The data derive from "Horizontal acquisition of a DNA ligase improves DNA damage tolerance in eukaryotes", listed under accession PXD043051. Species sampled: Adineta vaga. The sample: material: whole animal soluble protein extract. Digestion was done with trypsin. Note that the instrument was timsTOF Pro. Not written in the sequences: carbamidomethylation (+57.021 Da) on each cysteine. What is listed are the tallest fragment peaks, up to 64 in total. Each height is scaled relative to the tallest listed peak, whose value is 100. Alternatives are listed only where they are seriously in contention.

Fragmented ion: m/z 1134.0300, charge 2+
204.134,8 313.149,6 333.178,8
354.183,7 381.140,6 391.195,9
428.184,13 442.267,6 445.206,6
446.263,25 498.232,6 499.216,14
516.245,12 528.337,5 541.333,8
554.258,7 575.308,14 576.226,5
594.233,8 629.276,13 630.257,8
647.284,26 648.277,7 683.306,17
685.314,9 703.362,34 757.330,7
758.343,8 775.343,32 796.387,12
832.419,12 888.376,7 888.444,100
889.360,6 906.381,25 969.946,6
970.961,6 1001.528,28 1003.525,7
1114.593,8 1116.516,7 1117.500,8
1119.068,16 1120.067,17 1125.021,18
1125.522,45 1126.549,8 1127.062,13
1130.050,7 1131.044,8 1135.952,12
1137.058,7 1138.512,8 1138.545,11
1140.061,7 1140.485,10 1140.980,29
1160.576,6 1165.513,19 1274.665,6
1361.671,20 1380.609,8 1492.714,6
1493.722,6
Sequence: GSSVNAMQMSCLLGQQELEGK - confident
Mass error: +2.8 ppm | Share of listed intensity explained: 58% | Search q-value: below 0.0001 | Neutral mass: 2266.045 Da
What each peak is:
mz,ion
888.444,y8
1125.522,precursor-NH3^2+
703.362,y6
775.343,b8
1001.528,y9
647.284,b7
446.263,y4
906.381,b9
1361.671,y12
1125.021,precursor-H2O^2+
575.308,y5
499.216,b6-NH3
428.184,b5-NH3
629.276,b7-H2O
516.245,b6
630.257,b7-NH3
333.178,y3
204.134,y2
757.330,b8-H2O
888.376,b9-H2O
1493.722,y13 M+1
313.149,b4-H2O
445.206,b5
1492.714,y13
498.232,b6-H2O
889.360,b9-NH3